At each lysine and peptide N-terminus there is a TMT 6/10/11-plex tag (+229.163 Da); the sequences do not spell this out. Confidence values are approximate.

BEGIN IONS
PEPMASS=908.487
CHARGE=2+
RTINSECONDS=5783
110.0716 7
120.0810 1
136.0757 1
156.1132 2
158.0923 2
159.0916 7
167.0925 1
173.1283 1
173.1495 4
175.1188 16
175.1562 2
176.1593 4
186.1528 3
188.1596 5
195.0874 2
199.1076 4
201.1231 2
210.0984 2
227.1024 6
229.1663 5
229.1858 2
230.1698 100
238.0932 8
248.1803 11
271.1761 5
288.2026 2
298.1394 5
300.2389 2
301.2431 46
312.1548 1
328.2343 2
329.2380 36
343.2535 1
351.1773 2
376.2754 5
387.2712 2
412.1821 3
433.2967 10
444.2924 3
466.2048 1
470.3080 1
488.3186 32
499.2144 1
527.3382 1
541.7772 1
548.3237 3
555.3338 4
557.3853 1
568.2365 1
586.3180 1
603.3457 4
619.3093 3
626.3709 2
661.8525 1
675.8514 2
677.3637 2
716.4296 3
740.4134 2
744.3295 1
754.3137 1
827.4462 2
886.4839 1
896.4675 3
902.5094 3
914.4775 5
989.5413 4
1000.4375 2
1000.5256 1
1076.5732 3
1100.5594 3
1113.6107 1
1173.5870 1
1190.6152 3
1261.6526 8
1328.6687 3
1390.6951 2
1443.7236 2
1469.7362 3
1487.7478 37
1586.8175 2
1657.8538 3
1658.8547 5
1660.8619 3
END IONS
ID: VPEANSSWLDTVIR
Estimated probability: 0.99
Modified residues: only the fixed ones
Molecular formula: C78[13C]4H131N20[15N]O25
Neutral mass: 1814.959 Da
Residues the ladder does not order: none
Interpreted peaks: {"175.1188": "y1", "288.2026": "y2", "387.2712": "y3", "488.3186": "y4", "603.3457": "y5", "716.4296": "y6", "902.5094": "y7", "989.5413": "y8", "1076.5732": "y9", "1190.6152": "y10", "1261.6526": "y11", "1390.6951": "y12", "1487.7478": "y13", "329.2380": "b1", "555.3338": "b3", "626.3709": "b4", "740.4134": "b5", "827.4462": "b6", "914.4775": "b7", "1100.5594": "b8", "1328.6687": "b10", "158.0923": "y1-NH3", "271.1761": "y2-NH3", "470.3080": "y4-H2O", "586.3180": "y5-NH3", "1173.5870": "y10-NH3", "1469.7362": "y13-H2O", "896.4675": "b7-H2O", "301.2431": "a1", "527.3382": "a3", "886.4839": "a7", "173.1283": "internal TV-CO", "199.1076": "internal PE-CO", "201.1231": "internal TV", "227.1024": "internal PE", "298.1394": "internal PEA", "412.1821": "internal PEAN", "499.2144": "internal PEANS", "159.0916": "immonium W", "230.1698": "cleaved tag"}

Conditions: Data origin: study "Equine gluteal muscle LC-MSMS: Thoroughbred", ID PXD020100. The origin of the sample is Equus caballus. The sample: strain: Thoroughbred; material: gluteus medius muscle; mixed groups: 5 RER-susceptible and 5 control horses in one TMT11 multiplex. Proteolytic enzyme: trypsin. The mass spectrometer was Q Exactive HF.